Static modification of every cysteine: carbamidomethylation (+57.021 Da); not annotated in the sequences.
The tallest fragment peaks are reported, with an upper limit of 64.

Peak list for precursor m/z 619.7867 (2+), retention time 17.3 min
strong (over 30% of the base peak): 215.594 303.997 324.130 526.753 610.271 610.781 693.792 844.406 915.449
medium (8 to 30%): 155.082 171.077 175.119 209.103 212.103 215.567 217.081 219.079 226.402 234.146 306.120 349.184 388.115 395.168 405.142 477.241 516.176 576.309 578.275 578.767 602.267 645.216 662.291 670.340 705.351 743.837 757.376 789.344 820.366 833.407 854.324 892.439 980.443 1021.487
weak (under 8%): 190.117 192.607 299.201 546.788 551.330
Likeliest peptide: GEHASSTAHWR (prob. 99%)
Mods: none
Chemical formula: C52H75N19O17
Error: +0.0 ppm
Bond coverage: 6 of 10
Source protein: Aminopeptidase (ERAP1, A0AAA9S835)
Protein positions: 512-522
Precursor neutral mass: 1237.559 Da
Ion assignments: 175.119 -> y1, 306.120 -> b3-H2O, 324.130 -> b3, 395.168 -> b4, 526.753 -> y9^2, 610.781 -> parent-H2O^2, 670.340 -> y5, 757.376 -> y6, 844.406 -> y7, 915.449 -> y8
Probably co-isolated: QEM[Oxidation]QEVQSSR (2+, m/z 619.28): 349.184 -> y3, 405.142 -> b3, 477.241 -> y4, 576.309 -> y5, 705.351 -> y6, 833.407 -> y7, 980.443 -> y8

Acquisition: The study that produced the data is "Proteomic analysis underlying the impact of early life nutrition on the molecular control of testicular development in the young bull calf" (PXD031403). Species sampled: Bos taurus. Protease for the digest: trypsin. The instrument in this experiment was Q Exactive; ions were fragmented by HCD.